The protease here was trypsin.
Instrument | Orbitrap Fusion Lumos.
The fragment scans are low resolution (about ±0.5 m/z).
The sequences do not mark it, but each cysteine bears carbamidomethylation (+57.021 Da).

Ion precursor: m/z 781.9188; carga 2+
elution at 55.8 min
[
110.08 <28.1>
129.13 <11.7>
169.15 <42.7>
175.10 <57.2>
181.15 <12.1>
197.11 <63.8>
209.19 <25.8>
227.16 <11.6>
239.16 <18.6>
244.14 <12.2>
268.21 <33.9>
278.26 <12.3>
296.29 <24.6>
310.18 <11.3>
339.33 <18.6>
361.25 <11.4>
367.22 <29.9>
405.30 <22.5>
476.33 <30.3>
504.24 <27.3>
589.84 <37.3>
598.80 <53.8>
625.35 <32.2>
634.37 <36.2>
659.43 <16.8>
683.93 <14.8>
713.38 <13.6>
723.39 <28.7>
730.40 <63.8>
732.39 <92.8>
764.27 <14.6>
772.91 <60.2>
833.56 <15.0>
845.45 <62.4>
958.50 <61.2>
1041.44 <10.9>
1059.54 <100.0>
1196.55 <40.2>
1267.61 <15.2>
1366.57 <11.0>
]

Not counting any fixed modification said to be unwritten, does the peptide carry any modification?
Negative.

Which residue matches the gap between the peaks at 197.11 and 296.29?
The gap comes to 99.18. The residue that fits is valine (V), residue mass 99.07.

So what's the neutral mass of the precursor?
The neutral mass is 1561.823 Da, from (m/z − 1.00728) × 2.

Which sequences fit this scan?
VPVAHTLDAANIADR [99%]

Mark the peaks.
110.08 imm H | 169.15 a2 | 175.10 y1 | 197.11 b2 | 268.21 a3 | 278.26 b3-H2O | 296.29 b3 | 339.33 a4 | 361.25 y3 | 367.22 b4 | 476.33 a5 | 504.24 b5 | 598.80 y11++ | 634.37 y12++ | 659.43 y6 | 683.93 y13++ | 713.38 y7-NH3 | 723.39 y14-H2O++ | 730.40 y7 | 732.39 y14++ | 772.91 parent-H2O++ | 833.56 b8 | 845.45 y8 | 958.50 y9 | 1041.44 y10-H2O | 1059.54 y10 | 1196.55 y11 | 1267.61 y12 | 1366.57 y13